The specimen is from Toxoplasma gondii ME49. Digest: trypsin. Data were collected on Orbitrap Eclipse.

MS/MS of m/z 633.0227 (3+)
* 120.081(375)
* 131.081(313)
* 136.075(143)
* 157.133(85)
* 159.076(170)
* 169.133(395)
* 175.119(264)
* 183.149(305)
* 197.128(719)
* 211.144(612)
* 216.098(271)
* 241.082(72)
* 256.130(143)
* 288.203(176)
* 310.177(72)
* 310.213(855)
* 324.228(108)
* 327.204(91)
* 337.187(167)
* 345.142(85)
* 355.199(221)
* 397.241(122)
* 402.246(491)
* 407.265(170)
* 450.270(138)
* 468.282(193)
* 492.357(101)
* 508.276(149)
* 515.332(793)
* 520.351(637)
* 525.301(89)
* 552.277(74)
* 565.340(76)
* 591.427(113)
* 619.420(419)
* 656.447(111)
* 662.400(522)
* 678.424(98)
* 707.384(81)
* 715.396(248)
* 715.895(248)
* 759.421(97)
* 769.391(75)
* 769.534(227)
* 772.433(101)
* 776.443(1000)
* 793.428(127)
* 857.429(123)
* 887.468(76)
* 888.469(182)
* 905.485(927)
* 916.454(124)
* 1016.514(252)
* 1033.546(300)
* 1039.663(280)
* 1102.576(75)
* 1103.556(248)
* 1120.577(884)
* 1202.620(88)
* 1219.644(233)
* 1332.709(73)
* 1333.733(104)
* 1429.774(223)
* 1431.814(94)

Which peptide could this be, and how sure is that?
SAPVLPLVSQENFLNLR, probability 0.99

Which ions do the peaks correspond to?
175.119 = y1+, 288.203 = y2+, 402.246 = y3+, 515.332 = y4+, 662.400 = y5+, 776.443 = y6+, 905.485 = y7+, 1033.546 = y8+, 1120.577 = y9+, 1219.644 = y10+, 1429.774 = y12+, 715.396 = y12++, 159.076 = b2+, 256.130 = b3+, 355.199 = b4+, 468.282 = b5+, 565.340 = b6+, 678.424 = b7+, 759.421 = y6-NH3+, 887.468 = y7-H2O+, 1016.514 = y8-NH3+, 508.276 = y8-H2O++, 1102.576 = y9-H2O+, 1103.556 = y9-NH3+, 552.277 = y9-NH3++, 1202.620 = y10-NH3+, 337.187 = b4-H2O+, 450.270 = b5-H2O+, 131.081 = a2+, 327.204 = a4+, 169.133 = internal-PV-CO, 183.149 = internal-LP-CO, 197.128 = internal-PV, 211.144 = internal-LP, 216.098 = internal-SQ, 310.213 = internal-PVL, 324.228 = internal-LPL, 345.142 = internal-SQE, 407.265 = internal-PVLP, 520.351 = internal-PVLPL, 525.301 = internal-PLVSQ, 619.420 = internal-PVLPLV, 120.081 = imm F, 715.895 = y12++ isotope

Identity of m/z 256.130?
The signal at m/z 256.130 is annotated b3+: the first 3 residues (SAP), charge 1+.

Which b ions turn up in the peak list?
b2, b3, b4, b5, b6 and b7.

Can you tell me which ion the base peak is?
The signal at m/z 776.443 is annotated y6+: the last 6 residues (NFLNLR), charge 1+.